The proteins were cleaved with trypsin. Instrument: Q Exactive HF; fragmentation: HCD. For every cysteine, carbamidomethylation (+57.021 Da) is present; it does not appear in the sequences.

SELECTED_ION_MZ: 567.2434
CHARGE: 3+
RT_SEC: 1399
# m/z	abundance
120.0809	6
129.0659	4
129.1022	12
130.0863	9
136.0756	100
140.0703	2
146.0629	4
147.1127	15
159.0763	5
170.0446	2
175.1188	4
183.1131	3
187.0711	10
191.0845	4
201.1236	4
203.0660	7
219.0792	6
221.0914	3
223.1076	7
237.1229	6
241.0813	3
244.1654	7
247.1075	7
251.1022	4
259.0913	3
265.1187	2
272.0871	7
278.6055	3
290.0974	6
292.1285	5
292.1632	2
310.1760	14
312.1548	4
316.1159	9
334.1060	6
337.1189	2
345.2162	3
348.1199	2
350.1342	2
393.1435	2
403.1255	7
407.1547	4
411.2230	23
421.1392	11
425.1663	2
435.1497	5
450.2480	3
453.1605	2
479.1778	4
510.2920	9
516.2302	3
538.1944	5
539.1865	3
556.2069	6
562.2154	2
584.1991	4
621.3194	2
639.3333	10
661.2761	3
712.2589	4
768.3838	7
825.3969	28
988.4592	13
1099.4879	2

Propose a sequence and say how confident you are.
{"MSDSYQYGEEVTYK": "almost certain, 99%"}

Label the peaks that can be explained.
y1-H2O	129.1022
y1-NH3	130.0863
Imm-Y	136.0756
y1	147.1127
GE-CO internal	159.0763
VT-H2O internal	183.1131
GE internal	187.0711
a2	191.0845
VT internal	201.1236
SD internal	203.0660
b2	219.0792
YG internal	221.0914
SY-CO internal	223.1076
TY-CO internal	237.1229
EE-H2O internal	241.0813
TY-H2O internal	247.1075
SY internal	251.1022
EE internal	259.0913
TY internal	265.1187
SDS-H2O internal	272.0871
SDS internal	290.0974
YQ internal	292.1285
y2-H2O	292.1632
y2	310.1760
GEE internal	316.1159
b3	334.1060
YGE internal	350.1342
a4	393.1435
b4-H2O	403.1255
y3	411.2230
b4	421.1392
SDSY internal	453.1605
YGEE internal	479.1778
y4	510.2920
a5	556.2069
b5	584.1991
y5-H2O	621.3194
y5	639.3333
b6	712.2589
y7	825.3969
y8	988.4592
y9-NH3	1099.4879

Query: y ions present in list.
y1, y2, y3, y4, y5, y7 and y8.

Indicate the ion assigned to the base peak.
Peak m/z 136.0756 -> Imm-Y: the immonium ion of tyrosine.

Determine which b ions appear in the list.
b2, b3, b4, b5 and b6.